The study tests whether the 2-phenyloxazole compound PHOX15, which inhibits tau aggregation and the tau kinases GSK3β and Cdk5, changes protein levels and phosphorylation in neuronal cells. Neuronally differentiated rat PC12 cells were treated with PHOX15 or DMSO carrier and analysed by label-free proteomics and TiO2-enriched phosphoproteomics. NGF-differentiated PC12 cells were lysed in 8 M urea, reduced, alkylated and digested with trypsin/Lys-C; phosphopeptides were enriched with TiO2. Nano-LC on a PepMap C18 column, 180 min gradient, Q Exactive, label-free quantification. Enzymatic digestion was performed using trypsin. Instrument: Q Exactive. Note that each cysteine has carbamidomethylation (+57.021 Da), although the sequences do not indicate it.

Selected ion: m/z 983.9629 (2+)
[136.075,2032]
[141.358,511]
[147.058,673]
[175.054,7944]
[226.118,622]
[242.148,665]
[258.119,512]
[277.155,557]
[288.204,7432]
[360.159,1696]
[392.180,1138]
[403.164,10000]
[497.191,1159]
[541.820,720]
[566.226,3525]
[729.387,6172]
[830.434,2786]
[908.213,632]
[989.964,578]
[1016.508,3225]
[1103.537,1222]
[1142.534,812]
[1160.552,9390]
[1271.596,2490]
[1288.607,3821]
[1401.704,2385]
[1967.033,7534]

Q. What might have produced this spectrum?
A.
1. [+43.0058]-MLDYLQGSGETPQTDIR [fairly confident, 90%]

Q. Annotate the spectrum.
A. y2 (288.20), y6 (729.39), y7 (830.43), y9 (1016.51), y10 (1103.54), y11 (1160.55), y12 (1288.61), y13 (1401.70), b1 (175.05), b3 (403.16), b4 (566.23), y11-H2O (1142.53), y12-NH3 (1271.60), a1 (147.06), internal PQ (226.12), internal LQ (242.15), internal YL (277.16), internal LDY (392.18), Y immonium (136.08)

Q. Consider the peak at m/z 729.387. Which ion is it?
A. You are looking at y6 at m/z 729.387, which corresponds to the last 6 residues (PQTDIR), charge 1+.